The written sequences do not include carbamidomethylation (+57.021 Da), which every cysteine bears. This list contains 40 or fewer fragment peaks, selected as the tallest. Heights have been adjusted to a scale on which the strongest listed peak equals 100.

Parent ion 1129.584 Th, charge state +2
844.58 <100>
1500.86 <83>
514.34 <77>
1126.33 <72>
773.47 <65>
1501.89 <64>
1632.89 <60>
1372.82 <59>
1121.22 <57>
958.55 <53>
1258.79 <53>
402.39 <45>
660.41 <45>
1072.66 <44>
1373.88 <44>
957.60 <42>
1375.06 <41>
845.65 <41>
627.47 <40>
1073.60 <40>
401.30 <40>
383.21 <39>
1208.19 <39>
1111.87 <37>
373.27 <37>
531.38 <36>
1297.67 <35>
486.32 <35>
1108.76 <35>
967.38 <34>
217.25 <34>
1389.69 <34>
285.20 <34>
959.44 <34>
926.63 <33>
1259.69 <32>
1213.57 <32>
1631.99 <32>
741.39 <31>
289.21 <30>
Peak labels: 289.21 y2 +NR, 402.39 y3 +L, 531.38 y4 +E, 660.41 y5 +E, 773.47 y6 +L, 844.58 y7 +A, 957.60 y8 +I, 1072.66 y9 +D, 1258.79 y10 +W, 1372.82 y11 +N, 1500.86 y12 +Q, 1631.99 y13 +M, 401.30 b4, 514.34 b5 +I, 627.47 b6 +L, 383.21 b4-H2O, 373.27 a4, 845.65 y7 M+1, 1259.69 y10 M+1, 1373.88 y11 M+1, 1501.89 y12 M+1
Possible peptides:
  LASEILMQNWDIALEELNR (99%)
Intensity explained: 58% | Backbone bonds with an ion: 14 of 18 | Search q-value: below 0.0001 | Organism: Arabidopsis thaliana | Order taken from the database: L1-E4, N18-R19

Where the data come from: The sample originates from Arabidopsis thaliana. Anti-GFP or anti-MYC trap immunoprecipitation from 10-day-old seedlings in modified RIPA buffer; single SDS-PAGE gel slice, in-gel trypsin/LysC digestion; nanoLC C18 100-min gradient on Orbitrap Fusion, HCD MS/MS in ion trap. Conditions of this sample: material: seedlings; time: 10 days old. Enzyme: trypsin. What were the spectra measured on? Orbitrap Fusion. Low-resolution MS/MS; allow 0.5 m/z on fragment masses.